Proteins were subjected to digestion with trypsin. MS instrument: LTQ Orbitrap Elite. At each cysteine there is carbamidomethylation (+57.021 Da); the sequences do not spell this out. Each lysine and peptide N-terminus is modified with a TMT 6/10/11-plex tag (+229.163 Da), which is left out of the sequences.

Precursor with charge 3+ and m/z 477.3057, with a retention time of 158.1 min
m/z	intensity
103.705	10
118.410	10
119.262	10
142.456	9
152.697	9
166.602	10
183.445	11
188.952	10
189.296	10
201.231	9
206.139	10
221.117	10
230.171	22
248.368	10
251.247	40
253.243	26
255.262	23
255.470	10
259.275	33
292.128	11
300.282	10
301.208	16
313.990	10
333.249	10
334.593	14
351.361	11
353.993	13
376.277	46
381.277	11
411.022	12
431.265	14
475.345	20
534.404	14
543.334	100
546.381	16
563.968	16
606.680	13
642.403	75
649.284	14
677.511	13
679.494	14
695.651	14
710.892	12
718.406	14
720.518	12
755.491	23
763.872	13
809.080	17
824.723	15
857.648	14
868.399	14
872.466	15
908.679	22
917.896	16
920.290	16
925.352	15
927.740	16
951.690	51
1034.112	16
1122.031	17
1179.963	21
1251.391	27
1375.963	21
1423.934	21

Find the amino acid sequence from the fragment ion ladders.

For precursor m/z 477.3057 and charge 3+: neutral mass 1428.895 Da.

Stepping through the y ions from the C-terminus, beginning from water plus a proton (19.018):
y1 376.277: +357.259 = K(+229.16)
y2 475.345: +99.068 = V
y3 546.381: +71.036 = A
Step from the last y ion to MH+: 883.52 = residues left unassigned

b series | from N-terminus | start H+ (1.007):
b1 301.208: +300.201 = A with the terminal +229.16
b3 543.334: +242.126 = a gap that fits E + L/I (order open)
b4 642.403: +99.069 = V
b5 755.491: +113.088 = L/I

Between the cleavages of b 755.491 and y 546.381, by the precursor mass: 129.04 = E

These steps get as far as A[242.126 Da]VLEAVK, leaving the gaps open. I and L are not distinguished.

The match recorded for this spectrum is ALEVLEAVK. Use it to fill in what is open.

- LE: calculated 242.127, observed 242.126
Peptide mass: 1428.896 Da (calculated).

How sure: 0.99
What each peak is: intact tag at 230.171, b1 at 301.208, y1 at 376.277, y2 at 475.345, b3 at 543.334, y3 at 546.381, b4 at 642.403, b5 at 755.491